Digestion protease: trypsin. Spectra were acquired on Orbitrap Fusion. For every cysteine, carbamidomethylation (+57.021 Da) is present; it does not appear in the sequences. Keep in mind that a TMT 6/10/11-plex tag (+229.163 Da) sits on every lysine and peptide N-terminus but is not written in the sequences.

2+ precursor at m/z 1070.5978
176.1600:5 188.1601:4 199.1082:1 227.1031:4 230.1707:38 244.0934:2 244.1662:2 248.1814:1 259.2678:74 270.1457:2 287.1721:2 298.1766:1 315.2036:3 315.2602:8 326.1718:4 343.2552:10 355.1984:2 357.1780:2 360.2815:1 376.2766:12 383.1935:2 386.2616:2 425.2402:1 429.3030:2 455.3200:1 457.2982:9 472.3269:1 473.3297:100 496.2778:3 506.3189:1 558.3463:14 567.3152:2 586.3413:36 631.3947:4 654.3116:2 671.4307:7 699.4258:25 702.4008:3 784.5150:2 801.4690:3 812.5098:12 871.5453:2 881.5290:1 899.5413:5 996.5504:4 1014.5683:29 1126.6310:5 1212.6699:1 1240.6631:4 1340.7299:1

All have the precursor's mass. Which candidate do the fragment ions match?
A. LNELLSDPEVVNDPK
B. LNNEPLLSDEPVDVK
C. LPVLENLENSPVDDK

(A)
Totals of matched b and y ions: 13 for A, 3 for B and 2 for C.

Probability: 0.99
Fragment matches: 199.1082 int PE-CO, 227.1031 int PE, 230.1707 whole tag, 244.0934 int NE, 315.2602 a1, 326.1718 int PEV, 343.2552 b1, 357.1780 int NEL, 376.2766 y1, 425.2402 int PEVV, 429.3030 a2, 455.3200 y2-H2O, 457.2982 b2, 473.3297 y2, 558.3463 a3, 586.3413 b3, 654.3116 int PEVVND, 671.4307 a4, 699.4258 b4, 702.4008 y4, 784.5150 a5, 801.4690 y5, 812.5098 b5, 871.5453 a6, 881.5290 b6-H2O, 899.5413 b6, 996.5504 b7-H2O, 1014.5683 b7, 1126.6310 y8, 1212.6699 a9, 1240.6631 b9